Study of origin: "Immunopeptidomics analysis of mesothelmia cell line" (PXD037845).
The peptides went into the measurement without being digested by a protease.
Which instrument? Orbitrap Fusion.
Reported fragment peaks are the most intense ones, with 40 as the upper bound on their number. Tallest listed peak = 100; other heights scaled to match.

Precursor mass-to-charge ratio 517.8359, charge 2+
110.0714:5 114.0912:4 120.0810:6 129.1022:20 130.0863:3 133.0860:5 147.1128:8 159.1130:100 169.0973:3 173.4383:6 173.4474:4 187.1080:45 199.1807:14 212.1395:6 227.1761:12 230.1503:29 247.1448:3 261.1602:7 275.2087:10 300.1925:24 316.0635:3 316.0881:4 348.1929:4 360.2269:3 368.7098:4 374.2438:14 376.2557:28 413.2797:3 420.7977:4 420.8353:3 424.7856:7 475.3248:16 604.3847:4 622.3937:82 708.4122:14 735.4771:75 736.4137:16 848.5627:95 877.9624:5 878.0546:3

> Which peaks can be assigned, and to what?
F immonium 120.08; y1-H2O+ 129.10; y1-NH3+ 130.09; y1+ 147.11; a2+ 159.11; b2-H2O+ 169.10; b2+ 187.11; int LL-CO 199.18; int TK-H2O 212.14; int LL 227.18; int TK 230.15; int FV 247.14; int LF 261.16; y2+ 275.21; b3+ 300.19; int FVT 348.19; int LFV 360.23; int LLF 374.24; y3+ 376.26; b4+ 413.28; y7++ 424.79; y4+ 475.32; y5-H2O+ 604.38; y5+ 622.39; y6+ 735.48; y7+ 848.56

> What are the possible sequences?
SVLLFVTKK 99%

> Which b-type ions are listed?
b2, b3 and b4.

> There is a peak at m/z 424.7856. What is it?
It is y7++ at m/z 424.7856: the last 7 residues (LLFVTKK), charge 2+.